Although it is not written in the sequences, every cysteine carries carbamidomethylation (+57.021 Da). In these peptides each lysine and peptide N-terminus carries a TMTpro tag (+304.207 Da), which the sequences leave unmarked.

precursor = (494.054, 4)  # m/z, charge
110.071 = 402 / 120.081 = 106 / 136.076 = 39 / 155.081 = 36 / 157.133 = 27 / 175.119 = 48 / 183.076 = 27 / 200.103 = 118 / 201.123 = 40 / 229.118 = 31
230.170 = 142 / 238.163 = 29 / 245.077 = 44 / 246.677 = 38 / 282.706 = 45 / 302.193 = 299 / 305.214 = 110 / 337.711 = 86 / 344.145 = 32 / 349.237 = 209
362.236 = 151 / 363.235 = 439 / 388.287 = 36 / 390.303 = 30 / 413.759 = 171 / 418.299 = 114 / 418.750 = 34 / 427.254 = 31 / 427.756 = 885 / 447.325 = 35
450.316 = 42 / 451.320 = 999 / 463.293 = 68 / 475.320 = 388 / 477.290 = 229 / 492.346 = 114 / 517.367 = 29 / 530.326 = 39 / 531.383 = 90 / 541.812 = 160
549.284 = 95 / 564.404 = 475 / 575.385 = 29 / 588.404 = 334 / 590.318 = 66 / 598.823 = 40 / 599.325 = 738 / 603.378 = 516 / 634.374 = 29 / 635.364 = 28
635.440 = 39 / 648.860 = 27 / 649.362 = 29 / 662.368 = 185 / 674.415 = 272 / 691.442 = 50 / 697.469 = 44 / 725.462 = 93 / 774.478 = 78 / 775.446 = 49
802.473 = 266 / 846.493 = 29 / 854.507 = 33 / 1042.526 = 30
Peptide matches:
- LLGHEVEDVIIK, secure
Modified residues: only the fixed ones | Elemental formula: C78[13C]14H155N17[15N]4O25 | Calculated monoisotopic mass: 1972.1854 Da | Explained intensity: 58% | From protein: Regulator of nonsense transcripts 1 (UPF1, Q92900) | Protein positions: 456-467 | Species: Homo sapiens | Neutral mass: 1972.187 Da | Order not fixed by the main ion series: none
Fragment matches:
110.071 = 402 imm H / 120.081 = 106 ? / 136.076 = 39 ? / 155.081 = 36 ? / 157.133 = 27 ? / 175.119 = 48 ? / 183.076 = 27 ? / 200.103 = 118 ? / 201.123 = 40 int. EV-CO / 229.118 = 31 int. EV
230.170 = 142 ? / 238.163 = 29 ? / 245.077 = 44 int. ED / 246.677 = 38 ? / 282.706 = 45 y2++ / 302.193 = 299 ? / 305.214 = 110 intact tag / 337.711 = 86 ? / 344.145 = 32 int. VED / 349.237 = 209 ?
362.236 = 151 ? / 363.235 = 439 b4++ / 388.287 = 36 ? / 390.303 = 30 a1 / 413.759 = 171 ? / 418.299 = 114 b1 / 418.750 = 34 b5-H2O++ / 427.254 = 31 ? / 427.756 = 885 b5++ / 447.325 = 35 ?
450.316 = 42 ? / 451.320 = 999 y1 / 463.293 = 68 ? / 475.320 = 388 ? / 477.290 = 229 b6++ / 492.346 = 114 ? / 517.367 = 29 ? / 530.326 = 39 ? / 531.383 = 90 b2 / 541.812 = 160 b7++
549.284 = 95 ? / 564.404 = 475 y2 / 575.385 = 29 ? / 588.404 = 334 b3 / 590.318 = 66 b8-H2O++ / 598.823 = 40 ? / 599.325 = 738 b8++ / 603.378 = 516 ? / 634.374 = 29 ? / 635.364 = 28 ?
635.440 = 39 ? / 648.860 = 27 b9++ / 649.362 = 29 b9++ iso1 / 662.368 = 185 ? / 674.415 = 272 ? / 691.442 = 50 ? / 697.469 = 44 a4 / 725.462 = 93 b4 / 774.478 = 78 ? / 775.446 = 49 ?
802.473 = 266 ? / 846.493 = 29 ? / 854.507 = 33 b5 / 1042.526 = 30 ?

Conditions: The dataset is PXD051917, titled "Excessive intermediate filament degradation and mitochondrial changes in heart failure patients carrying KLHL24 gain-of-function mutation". The sample was prepared from Homo sapiens. Digestion enzyme: trypsin. Measured on Orbitrap Exploris 480 (HCD).